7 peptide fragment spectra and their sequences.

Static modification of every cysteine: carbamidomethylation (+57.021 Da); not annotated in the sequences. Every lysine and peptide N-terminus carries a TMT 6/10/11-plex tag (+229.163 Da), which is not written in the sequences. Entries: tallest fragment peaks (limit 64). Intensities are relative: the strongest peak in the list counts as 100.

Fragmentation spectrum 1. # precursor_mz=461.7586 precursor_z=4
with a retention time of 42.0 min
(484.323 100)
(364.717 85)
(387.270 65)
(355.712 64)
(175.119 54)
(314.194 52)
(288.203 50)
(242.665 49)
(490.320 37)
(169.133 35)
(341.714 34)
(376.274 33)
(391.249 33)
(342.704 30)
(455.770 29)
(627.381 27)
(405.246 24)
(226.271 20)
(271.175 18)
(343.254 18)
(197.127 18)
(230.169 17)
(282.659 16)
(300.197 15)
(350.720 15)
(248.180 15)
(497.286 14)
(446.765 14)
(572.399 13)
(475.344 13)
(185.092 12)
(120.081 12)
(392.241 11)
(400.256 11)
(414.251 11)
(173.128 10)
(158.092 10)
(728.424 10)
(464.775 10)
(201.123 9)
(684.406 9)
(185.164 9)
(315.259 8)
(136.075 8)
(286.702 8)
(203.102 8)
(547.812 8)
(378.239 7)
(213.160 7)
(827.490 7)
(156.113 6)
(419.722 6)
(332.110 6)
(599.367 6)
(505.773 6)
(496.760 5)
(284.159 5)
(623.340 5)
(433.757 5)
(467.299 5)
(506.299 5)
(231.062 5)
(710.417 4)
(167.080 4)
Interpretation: IFHTVTTTDDPVIR
How sure: 0.99
Formula: C80[13C]4H135N20[15N]O25
Precursor mass error: +0.6 ppm
Order not shown by the fragments: T7-D9
Peak labels: 120.081 -> imm(F) | 158.092 -> y1-NH3 | 169.133 -> PV-CO internal | 173.128 -> TV-CO internal | 175.119 -> y1 | 185.092 -> TT-H2O internal | 185.164 -> VI-CO internal | 197.127 -> PV internal | 201.123 -> TV internal | 203.102 -> TT internal | 213.160 -> VI internal | 230.169 -> cleaved tag | 231.062 -> DD internal | 242.665 -> y4²⁺ | 271.175 -> y2-NH3 | 288.203 -> y2 | 314.194 -> b3²⁺ | 315.259 -> a1 | 332.110 -> TDD internal | 343.254 -> b1 | 355.712 -> b4-H2O²⁺ | 364.717 -> b4²⁺ | 387.270 -> y3 | 405.246 -> b5-H2O²⁺ | 414.251 -> b5²⁺ | 455.770 -> b6-H2O²⁺ | 464.775 -> b6²⁺ | 467.299 -> y4-NH3 | 484.323 -> y4 | 490.320 -> b2 | 623.340 -> b9²⁺ | 627.381 -> b3 | 710.417 -> b4-H2O | 728.424 -> b4 | 827.490 -> b5

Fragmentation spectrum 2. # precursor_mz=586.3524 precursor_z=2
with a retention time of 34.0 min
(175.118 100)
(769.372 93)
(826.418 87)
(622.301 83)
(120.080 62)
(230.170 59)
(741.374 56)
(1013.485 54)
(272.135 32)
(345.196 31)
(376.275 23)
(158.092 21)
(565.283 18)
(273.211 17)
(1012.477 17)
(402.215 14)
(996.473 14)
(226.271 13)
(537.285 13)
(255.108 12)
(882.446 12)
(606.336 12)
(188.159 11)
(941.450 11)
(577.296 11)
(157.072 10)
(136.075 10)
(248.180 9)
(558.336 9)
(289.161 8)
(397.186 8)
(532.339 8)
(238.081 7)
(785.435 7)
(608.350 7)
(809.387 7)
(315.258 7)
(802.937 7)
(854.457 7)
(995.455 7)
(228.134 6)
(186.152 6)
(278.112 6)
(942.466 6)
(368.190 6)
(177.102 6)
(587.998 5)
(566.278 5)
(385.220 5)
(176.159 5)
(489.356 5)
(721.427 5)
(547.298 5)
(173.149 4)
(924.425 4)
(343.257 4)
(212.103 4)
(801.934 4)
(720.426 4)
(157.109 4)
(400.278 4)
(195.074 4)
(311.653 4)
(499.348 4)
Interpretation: VAVDGNVIR
How sure: 0.90
Formula: C48[13C]4H91N14[15N]O15
Precursor mass error: -1.8 ppm
Order not shown by the fragments: V1-A2, G5-N6, V7-I8
Peak labels: 157.109 -> y1-H2O | 158.092 -> y1-NH3 | 175.118 -> y1 | 230.170 -> cleaved tag | 400.278 -> b2 | 499.348 -> b3 | 558.336 -> y5 | 785.435 -> b6

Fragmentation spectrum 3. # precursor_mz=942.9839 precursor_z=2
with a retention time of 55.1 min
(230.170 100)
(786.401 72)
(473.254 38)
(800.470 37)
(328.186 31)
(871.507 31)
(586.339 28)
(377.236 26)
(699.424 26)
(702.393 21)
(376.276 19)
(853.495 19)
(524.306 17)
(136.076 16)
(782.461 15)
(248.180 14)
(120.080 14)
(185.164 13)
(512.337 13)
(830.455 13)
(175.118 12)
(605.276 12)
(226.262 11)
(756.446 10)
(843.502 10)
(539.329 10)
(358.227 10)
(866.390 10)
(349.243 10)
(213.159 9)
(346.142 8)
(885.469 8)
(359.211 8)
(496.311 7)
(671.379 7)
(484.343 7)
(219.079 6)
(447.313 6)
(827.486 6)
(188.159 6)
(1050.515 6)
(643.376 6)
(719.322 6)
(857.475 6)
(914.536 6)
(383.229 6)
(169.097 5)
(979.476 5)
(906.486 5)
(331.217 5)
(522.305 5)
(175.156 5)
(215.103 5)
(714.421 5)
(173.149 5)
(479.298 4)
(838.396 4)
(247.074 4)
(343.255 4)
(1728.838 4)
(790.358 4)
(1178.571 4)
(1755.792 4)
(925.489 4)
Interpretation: EMDNFLAQMEAK
How sure: 0.90
Formula: C76[13C]8H135N17[15N]2O25S2
Precursor mass error: +0.3 ppm
Order not shown by the fragments: M2-D3, M9-E10
Peak labels: 120.080 -> imm(F) | 230.170 -> cleaved tag | 331.217 -> a1 | 359.211 -> b1 | 376.276 -> y1 | 447.313 -> y2 | 605.276 -> b3 | 719.322 -> b4 | 838.396 -> a5 | 866.390 -> b5 | 906.486 -> y6 | 979.476 -> b6 | 1050.515 -> b7 | 1178.571 -> b8

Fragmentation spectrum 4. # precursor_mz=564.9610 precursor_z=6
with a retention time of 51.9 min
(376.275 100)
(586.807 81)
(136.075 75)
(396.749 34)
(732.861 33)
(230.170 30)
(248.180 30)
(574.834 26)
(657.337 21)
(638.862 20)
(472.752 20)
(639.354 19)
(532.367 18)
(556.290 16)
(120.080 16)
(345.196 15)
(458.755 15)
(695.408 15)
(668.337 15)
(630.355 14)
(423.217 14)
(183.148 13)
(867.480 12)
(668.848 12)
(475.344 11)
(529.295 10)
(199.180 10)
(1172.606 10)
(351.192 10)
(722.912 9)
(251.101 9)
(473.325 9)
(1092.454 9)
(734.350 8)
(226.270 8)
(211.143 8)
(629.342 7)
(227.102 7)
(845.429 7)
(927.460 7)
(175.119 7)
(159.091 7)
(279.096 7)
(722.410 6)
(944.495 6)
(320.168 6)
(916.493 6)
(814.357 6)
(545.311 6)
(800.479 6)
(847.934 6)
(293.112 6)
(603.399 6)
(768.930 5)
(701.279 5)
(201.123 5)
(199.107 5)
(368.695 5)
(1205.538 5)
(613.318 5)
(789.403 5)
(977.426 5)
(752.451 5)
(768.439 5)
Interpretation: RAEDGSVIDYELIDQDARDLYDAGVK
How sure: 0.99
Formula: C141[13C]8H236N36[15N]2O51
Precursor mass error: -0.8 ppm
Order not shown by the fragments: R1-D4, G5-S6, D14-D22
Peak labels: 136.075 -> imm(Y) | 230.170 -> cleaved tag | 251.101 -> DY-CO internal | 279.096 -> DY internal | 293.112 -> YE internal | 351.192 -> b4²⁺ | 376.275 -> y1 | 423.217 -> b6²⁺ | 472.752 -> b7²⁺ | 475.344 -> y2 | 529.295 -> b8²⁺ | 532.367 -> y3 | 586.807 -> b9²⁺ | 603.399 -> y4 | 668.337 -> b10²⁺ | 732.861 -> b11²⁺ | 789.403 -> b12²⁺ | 845.429 -> b6 | 847.934 -> y13²⁺ | 944.495 -> b7 | 1172.606 -> b9

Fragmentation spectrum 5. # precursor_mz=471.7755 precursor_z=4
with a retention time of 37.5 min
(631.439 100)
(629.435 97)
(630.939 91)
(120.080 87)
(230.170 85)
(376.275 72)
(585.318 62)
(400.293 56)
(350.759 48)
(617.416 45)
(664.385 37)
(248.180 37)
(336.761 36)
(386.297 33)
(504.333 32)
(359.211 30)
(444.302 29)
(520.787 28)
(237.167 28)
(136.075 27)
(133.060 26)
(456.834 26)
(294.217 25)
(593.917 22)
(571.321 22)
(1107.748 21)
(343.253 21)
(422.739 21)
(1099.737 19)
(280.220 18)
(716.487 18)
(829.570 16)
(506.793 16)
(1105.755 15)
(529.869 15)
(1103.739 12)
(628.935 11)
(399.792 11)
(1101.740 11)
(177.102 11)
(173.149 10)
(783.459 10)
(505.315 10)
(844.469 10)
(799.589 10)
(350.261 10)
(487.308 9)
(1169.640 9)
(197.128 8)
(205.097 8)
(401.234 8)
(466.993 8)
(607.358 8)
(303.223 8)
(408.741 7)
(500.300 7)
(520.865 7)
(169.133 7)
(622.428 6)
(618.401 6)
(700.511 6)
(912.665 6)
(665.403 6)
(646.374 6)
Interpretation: ERETVPVELEPK
How sure: 0.90
Formula: C78[13C]8H144N18[15N]2O26
Precursor mass error: -2.2 ppm
Order not shown by the fragments: R2-V5, P6-E8, L9-E10
Peak labels: 230.170 -> cleaved tag | 237.167 -> y2²⁺ | 359.211 -> b1 | 376.275 -> y1 | 422.739 -> b5²⁺ | 585.318 -> b8²⁺ | 844.469 -> b5 | 1169.640 -> b8

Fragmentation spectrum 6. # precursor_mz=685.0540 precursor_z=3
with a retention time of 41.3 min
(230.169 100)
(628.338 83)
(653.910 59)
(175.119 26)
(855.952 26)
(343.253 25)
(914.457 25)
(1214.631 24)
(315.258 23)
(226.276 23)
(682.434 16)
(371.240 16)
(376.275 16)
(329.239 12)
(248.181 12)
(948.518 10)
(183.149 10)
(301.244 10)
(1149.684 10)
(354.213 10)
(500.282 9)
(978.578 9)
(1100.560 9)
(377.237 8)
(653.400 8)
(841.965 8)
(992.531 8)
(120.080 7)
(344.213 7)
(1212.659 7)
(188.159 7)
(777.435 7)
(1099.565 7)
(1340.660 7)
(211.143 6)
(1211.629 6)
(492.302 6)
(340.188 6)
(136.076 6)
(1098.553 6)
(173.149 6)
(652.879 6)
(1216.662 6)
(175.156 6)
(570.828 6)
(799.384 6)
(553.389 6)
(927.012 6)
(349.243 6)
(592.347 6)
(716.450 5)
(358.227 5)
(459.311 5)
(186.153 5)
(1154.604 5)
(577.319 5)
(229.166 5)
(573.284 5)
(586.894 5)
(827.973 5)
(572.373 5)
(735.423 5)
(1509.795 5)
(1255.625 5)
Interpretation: LPLEVTTRPSTEEPVR
How sure: 0.90
Formula: C87[13C]4H154N23[15N]O29
Precursor mass error: -0.8 ppm
Order not shown by the fragments: P2-L3, V5-R8, P9-E12, P14-V15
Peak labels: 175.119 -> y1 | 230.169 -> cleaved tag | 315.258 -> a1 | 340.188 -> PLE internal | 343.253 -> b1 | 354.213 -> y3-NH3 | 371.240 -> y3 | 500.282 -> y4 | 553.389 -> b3 | 682.434 -> b4 | 777.435 -> b12²⁺ | 841.965 -> b13²⁺ | 855.952 -> y15²⁺ | 914.457 -> y8 | 1255.625 -> y11-NH3

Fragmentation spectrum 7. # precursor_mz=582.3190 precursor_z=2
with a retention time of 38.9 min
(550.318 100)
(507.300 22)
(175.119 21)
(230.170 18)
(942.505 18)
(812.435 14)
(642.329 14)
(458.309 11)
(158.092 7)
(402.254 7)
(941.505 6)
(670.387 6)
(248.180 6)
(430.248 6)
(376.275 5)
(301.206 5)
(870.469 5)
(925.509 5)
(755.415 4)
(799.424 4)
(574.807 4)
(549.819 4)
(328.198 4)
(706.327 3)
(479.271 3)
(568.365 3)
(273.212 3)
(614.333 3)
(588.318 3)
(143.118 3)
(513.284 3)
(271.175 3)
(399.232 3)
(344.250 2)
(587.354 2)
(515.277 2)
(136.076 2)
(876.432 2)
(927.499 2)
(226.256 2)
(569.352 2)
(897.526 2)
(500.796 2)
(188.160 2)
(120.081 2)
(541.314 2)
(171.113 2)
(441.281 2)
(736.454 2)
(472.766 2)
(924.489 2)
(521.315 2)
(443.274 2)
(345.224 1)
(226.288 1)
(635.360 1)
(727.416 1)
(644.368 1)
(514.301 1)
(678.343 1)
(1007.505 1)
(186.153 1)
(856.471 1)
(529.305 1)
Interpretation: AEM[+15.9949]ELGLR
How sure: 0.99
Formula: C46[13C]4H87N12[15N]O16S
Precursor mass error: +1.3 ppm
Order not shown by the fragments: none
Peak labels: 158.092 -> y1-NH3 | 175.119 -> y1 | 230.170 -> cleaved tag | 271.175 -> y2-NH3 | 273.212 -> a1 | 301.206 -> b1 | 328.198 -> y3-NH3 | 345.224 -> y3 | 402.254 -> a2 | 430.248 -> b2 | 441.281 -> y4-NH3 | 458.309 -> y4 | 513.284 -> b3-CH4SO | 550.318 -> p-CH4SO²⁺ | 587.354 -> y5 | 642.329 -> b4-CH4SO | 670.387 -> y6-CH4SO | 706.327 -> b4 | 755.415 -> b5-CH4SO | 799.424 -> y7-CH4SO | 812.435 -> b6-CH4SO | 876.432 -> b6

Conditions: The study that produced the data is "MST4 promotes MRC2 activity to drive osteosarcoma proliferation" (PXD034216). Sample from Homo sapiens. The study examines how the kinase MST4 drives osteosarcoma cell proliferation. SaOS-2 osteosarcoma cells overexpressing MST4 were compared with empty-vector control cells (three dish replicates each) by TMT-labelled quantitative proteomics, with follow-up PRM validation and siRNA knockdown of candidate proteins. Recorded for this sample: strain: SaOS-2; material: osteosarcoma cells; tmt mix: MST4 overexpression and empty vector control, three replicates each. Cleavage enzyme: trypsin. Fragmentation was carried out by HCD, with Orbitrap Fusion as the instrument.